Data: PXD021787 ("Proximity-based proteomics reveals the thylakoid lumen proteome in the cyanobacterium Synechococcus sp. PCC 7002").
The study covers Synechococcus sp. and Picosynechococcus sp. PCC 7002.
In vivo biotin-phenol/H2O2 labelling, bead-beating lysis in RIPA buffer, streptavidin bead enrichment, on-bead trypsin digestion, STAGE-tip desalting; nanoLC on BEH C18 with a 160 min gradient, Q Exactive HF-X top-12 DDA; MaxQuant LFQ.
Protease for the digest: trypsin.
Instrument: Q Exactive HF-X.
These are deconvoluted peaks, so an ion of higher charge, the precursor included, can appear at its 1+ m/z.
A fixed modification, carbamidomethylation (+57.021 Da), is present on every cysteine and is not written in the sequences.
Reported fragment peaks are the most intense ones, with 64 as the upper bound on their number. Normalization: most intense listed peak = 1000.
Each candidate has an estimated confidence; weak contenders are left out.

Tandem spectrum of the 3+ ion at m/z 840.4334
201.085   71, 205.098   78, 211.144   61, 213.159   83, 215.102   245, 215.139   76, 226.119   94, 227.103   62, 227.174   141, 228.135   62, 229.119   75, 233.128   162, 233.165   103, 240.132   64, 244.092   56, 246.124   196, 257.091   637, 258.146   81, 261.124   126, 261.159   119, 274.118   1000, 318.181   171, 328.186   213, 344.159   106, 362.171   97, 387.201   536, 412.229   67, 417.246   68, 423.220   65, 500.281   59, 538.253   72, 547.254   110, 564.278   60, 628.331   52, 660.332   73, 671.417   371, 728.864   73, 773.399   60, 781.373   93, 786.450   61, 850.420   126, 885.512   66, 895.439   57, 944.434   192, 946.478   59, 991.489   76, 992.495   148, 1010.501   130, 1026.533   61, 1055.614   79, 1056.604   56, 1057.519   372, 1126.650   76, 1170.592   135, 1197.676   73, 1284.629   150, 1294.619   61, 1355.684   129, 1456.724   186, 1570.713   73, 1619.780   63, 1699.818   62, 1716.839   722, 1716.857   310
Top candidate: AW[Oxidation]LIFGVPYTANILYKDDFEK
Assignment confidence: 0.75
Close rivals: n/a
Precursor neutral mass: 2518.278 Da
Peak labels: internal FG = 205.098, internal LI = 227.174, internal NI = 228.135, internal PY-CO = 233.128, internal IF-CO = 233.165, a2 = 246.124, y2-H2O = 258.146, internal PY = 261.124, internal IF = 261.159, b2 = 274.118, internal IFG = 318.181, internal PYT-H2O = 344.159, internal PYT = 362.171, b3 = 387.201, internal IFGV = 417.246, y3 = 423.220, b4 = 500.281, y4 = 538.253, internal PYTANI = 660.332, y12^2+ = 728.864, y6 = 781.373, y14-NH3^2+ = 850.420, y7 = 944.434, y17^2+ = 1010.501, y8 = 1057.519, y9 = 1170.592, y10 = 1284.629, y11 = 1355.684, y12 = 1456.724, y13 = 1619.780, y14-NH3 = 1699.818, y14 = 1716.857